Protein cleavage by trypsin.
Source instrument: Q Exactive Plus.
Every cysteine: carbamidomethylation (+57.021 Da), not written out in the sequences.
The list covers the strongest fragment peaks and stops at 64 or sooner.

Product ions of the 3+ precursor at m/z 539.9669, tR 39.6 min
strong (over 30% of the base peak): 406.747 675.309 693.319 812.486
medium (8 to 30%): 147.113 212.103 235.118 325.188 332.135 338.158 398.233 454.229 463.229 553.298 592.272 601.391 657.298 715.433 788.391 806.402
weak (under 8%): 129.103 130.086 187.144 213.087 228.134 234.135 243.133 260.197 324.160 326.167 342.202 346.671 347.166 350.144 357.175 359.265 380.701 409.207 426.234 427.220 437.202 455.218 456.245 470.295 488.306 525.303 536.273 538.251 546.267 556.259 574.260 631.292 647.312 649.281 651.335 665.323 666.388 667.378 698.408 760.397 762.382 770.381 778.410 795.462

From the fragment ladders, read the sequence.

Charge 3+ and m/z 539.9669 put the neutral mass of the precursor at 1616.879 Da.

The y series goes from the C-terminus, and its starting value is water plus a proton (19.018):
y1 147.113: +128.095 = K
y2 260.197: +113.084 = L/I
y3 359.265: +99.068 = V
y4 488.306: +129.041 = E
y5 601.391: +113.085 = L/I
y6 715.433: +114.042 = N
y7 812.486: +97.053 = P
Last y ion to whole peptide (MH+): 805.40 = a stretch of undetermined residues

b ions, from the N-terminus, starting at a proton (1.007):
b2 235.118: +234.111 = a gap that may be A + Y, or F + S, or H + P (this step gives no order)
b3 350.144: +115.026 = D
b4 463.229: +113.085 = L/I
b5 592.272: +129.043 = E
b6 693.319: +101.047 = T
b7 806.402: +113.083 = L/I

Together the steps give {234.111}DLETLPNLEVLK, with each open stretch written as its mass. Each L may be isoleucine.

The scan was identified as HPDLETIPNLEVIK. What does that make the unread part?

HP accounts for the 234.111 gap (calc. 234.112).
Its calculated mass is 1616.877 Da, and the precursor gives 1616.879.

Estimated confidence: almost certain
Peak assignments:
y7: 812.486
y7++: 406.747
b6-H2O: 675.309
b6: 693.319
int(PNLEV): 553.298
b2: 235.118
int(PNLE): 454.229
y6: 715.433
b5: 592.272
int(PN): 212.103
b7-H2O: 788.391
b3-H2O: 332.135
y5: 601.391
y1: 147.113
b7: 806.402
b4: 463.229
int(IPN): 325.188
b6-H2O++: 338.158
y7-NH3++: 398.233
b5-H2O: 574.260
y3: 359.265
a6: 665.323
a7: 778.410
y4: 488.306
y1-H2O: 129.103
y1-NH3: 130.086
int(NLEV): 456.245
y2: 260.197
int(LEV): 342.202
int(PDLET): 556.259
int(PD): 213.087
b6++: 347.166
y6-NH3: 698.408
int(NLE): 357.175
y4-H2O: 470.295
int(TIPN): 426.234
b3: 350.144
y7-NH3: 795.462
int(NL): 228.134
int(LE): 243.133